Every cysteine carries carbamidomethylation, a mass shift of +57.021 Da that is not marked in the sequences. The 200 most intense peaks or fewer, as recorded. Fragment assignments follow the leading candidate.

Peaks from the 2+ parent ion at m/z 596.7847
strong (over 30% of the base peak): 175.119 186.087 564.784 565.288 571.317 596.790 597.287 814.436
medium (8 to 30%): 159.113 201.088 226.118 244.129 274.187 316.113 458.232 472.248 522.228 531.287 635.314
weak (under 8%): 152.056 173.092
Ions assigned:
- 175.119: y1
- 186.087: b3
- 316.113: int(AED)
- 458.232: y4-CH4SO
- 522.228: y4
- 564.784: prec-CH4SO²⁺
- 565.288: prec-CH4SO²⁺ iso1
- 571.317: y5-CH4SO
- 635.314: y5
- 814.436: y7-CH4SO
Leading candidate: GGAEDKIEAM(ox)R (fairly confident)
Mods: oxidation on M10 | Calculated monoisotopic mass: 1191.5554 Da | Matched intensity: 66% | Backbone bonds with an ion: 4 of 10 | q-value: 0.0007 | Source protein: Succinate--CoA ligase [ADP-forming] subunit alpha (sucD, Q5LXC5) | Location: 261-271 | Species: Ruegeria pomeroyi

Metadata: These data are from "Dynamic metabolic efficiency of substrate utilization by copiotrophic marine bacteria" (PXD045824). Species listed for the study: Alteromonas macleodii and Ruegeria pomeroyi DSS-3. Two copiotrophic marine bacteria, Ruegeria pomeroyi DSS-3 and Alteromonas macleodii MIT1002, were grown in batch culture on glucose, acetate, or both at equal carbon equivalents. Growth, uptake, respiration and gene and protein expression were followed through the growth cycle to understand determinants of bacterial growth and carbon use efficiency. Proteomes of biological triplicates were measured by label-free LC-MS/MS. Enzymatic digestion was performed using trypsin. Spectrometer: Orbitrap Fusion.